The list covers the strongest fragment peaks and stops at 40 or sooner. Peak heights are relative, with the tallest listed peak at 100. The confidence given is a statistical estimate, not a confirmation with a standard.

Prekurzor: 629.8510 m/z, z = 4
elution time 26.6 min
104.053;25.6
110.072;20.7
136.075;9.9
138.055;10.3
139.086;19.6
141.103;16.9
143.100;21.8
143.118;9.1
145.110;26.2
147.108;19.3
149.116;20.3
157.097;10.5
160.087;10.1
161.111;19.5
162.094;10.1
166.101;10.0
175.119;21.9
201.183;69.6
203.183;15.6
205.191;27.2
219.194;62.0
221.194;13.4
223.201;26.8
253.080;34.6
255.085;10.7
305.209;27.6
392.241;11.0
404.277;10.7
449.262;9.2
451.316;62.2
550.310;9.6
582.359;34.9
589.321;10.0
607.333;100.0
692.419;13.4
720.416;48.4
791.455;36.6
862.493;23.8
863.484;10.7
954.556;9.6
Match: (itraq8)-SGTGIAAMSVM(ox)RPELIMK(itraq8)
Conf.: possible, 55%
Runners-up: (itraq8)-SGTGIAAM(ox)SVMRPELIMK(itraq8) (possible, 40%)
Ion assignments (top candidate): 104.053 -> imm M, 305.209 -> intact tag, 392.241 -> b1, 449.262 -> b2, 451.316 -> y1, 550.310 -> b3, 582.359 -> y2, 589.321 -> b4-H2O, 607.333 -> b4, 692.419 -> a5, 720.416 -> b5, 791.455 -> b6, 862.493 -> b7, 863.484 -> y12++

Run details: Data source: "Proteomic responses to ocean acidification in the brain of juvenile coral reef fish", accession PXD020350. The sample was taken from Acanthochromis polyacanthus. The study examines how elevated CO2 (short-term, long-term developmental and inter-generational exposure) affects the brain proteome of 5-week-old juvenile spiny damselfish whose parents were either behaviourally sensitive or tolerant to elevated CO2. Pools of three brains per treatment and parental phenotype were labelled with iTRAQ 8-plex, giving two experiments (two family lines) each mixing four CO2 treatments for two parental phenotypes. Experimental condition: material: whole brain; time: juvenile, 5 weeks old; extract: protein, tryptic peptides, SCX fractionated; mixed channels: control and elevated CO2 (short-term, long-term, inter-generational) for sensitive and tolerant parental phenotypes. Cleavage enzyme: trypsin. Instrument = Q Exactive HF.